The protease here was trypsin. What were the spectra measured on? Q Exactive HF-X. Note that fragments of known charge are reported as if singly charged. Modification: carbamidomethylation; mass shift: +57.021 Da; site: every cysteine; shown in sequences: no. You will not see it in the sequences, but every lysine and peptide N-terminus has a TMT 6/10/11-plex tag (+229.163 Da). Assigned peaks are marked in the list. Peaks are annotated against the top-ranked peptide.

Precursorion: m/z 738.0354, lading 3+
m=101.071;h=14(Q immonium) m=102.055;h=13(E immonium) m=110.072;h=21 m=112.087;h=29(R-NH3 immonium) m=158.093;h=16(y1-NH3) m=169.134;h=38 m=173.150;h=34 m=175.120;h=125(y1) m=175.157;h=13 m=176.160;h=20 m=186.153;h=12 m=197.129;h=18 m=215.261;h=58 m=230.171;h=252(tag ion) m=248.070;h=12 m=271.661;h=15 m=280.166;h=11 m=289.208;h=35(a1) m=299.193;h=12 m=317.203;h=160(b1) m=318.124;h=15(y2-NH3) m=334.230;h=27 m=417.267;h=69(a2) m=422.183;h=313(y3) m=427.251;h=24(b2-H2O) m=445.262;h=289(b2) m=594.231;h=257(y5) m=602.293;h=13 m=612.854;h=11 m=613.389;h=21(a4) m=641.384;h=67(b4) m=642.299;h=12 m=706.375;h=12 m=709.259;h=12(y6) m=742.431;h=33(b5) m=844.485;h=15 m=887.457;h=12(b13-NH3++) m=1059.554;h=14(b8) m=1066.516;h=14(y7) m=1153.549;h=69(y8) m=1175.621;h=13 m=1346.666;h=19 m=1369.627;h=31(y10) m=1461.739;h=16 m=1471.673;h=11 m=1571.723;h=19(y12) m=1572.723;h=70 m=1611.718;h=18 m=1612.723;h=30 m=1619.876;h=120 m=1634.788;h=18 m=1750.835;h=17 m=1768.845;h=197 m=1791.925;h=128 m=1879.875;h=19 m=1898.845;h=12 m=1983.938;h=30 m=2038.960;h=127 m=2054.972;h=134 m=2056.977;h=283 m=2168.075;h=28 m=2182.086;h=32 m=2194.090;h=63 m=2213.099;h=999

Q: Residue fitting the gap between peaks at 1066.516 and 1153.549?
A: With a residue mass of 87.032, serine (S) matches the gap of 87.033.

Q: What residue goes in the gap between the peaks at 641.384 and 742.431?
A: Gap 101.047: threonine (T), residue mass 101.048.

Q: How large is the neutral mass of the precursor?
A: Mass (neutral) 2211.084 Da, computed as (m/z − 1.00728) × 3.

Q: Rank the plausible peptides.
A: SQPVTTSESKDGDSCR (confidence 0.99)

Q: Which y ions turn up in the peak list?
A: y1, y3, y5, y6, y7, y8, y10 and y12.